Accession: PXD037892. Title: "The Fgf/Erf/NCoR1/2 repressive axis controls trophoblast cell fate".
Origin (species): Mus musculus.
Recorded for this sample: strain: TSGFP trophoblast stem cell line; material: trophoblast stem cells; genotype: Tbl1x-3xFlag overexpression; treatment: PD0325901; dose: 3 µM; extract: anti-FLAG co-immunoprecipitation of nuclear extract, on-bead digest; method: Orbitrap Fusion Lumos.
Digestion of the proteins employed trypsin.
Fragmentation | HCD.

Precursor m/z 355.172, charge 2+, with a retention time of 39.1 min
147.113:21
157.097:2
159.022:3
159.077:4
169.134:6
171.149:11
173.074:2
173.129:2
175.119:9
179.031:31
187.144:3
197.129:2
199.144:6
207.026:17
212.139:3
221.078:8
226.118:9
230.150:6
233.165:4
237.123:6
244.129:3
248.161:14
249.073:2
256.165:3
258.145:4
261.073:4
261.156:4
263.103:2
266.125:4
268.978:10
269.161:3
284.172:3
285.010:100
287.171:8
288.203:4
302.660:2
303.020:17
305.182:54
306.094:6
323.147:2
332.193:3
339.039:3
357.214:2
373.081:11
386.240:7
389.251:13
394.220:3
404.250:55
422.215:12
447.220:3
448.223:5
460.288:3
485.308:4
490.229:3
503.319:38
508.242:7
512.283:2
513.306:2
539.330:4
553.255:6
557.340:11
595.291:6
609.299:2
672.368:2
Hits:
  GC(+45.99)VVGTK (confident)
Modified residues: methylthio (MMTS) blocking on C2 | Molecular formula: C28H52N8O9S2 | Calculated mass: 708.3299 Da | Cleavages seen: 5 of 6 | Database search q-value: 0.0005 | Observed mass: 708.329 Da
Peak identities: y(1) +K at 147.113, y(2) +T at 248.161, y(3) +G at 305.182, y(4) +V at 404.250, y(5) +V at 503.319, b(2) +GC(+45.99) at 207.026, b(3) +V at 306.094, y(2)-H2O at 230.150, y(3)-H2O at 287.171, y(4)-H2O at 386.240, y(5)-H2O at 485.308, a(2) at 179.031, int. VG at 157.097, int. GT at 159.077, int. VV-CO at 171.149, int. VV at 199.144, int. C(+45.99)V-CO at 221.078, int. C(+45.99)V at 249.073, int. VVG at 256.165, int. VGT at 258.145, int. VVGT at 357.214